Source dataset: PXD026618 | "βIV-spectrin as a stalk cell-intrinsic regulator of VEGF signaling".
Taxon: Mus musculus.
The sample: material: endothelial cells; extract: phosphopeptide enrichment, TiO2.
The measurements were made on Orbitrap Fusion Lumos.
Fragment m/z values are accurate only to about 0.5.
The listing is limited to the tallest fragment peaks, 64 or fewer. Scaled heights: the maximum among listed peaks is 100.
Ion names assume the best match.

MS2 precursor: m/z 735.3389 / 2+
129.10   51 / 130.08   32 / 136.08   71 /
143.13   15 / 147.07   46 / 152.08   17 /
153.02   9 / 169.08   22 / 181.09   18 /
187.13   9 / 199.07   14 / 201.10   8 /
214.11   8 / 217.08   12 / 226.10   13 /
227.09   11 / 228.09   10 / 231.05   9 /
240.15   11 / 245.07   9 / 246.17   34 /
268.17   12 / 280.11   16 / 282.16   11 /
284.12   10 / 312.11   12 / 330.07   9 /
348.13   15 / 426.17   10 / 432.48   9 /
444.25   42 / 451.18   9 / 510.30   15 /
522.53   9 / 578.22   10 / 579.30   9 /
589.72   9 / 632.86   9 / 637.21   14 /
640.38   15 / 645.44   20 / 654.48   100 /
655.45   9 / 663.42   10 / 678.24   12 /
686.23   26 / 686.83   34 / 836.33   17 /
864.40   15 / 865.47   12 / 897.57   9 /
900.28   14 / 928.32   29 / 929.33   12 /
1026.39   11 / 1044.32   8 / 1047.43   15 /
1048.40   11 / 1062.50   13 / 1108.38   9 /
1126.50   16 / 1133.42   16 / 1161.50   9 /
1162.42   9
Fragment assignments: 129.10 -> y1-H2O, 147.07 -> y1, 217.08 -> b2-H3PO4, 246.17 -> y2, 426.17 -> y4-H2O or b3-H2O, 444.25 -> y4, 640.38 -> y6, 686.83 -> precursor-H3PO4^2, 897.57 -> y8, 928.32 -> b8-H3PO4, 929.33 -> b8-H3PO4 iso1, 1026.39 -> b8, 1126.50 -> b10-H3PO4
Sequence: S(ph)M(ox)EETRPVPTVK
ID confidence: 0.98
Also possible: none found
Mods: phosphorylation on S1 and oxidation on M2; Calculated mass: 1468.6633 Da; Backbone bonds with an ion: 5 of 11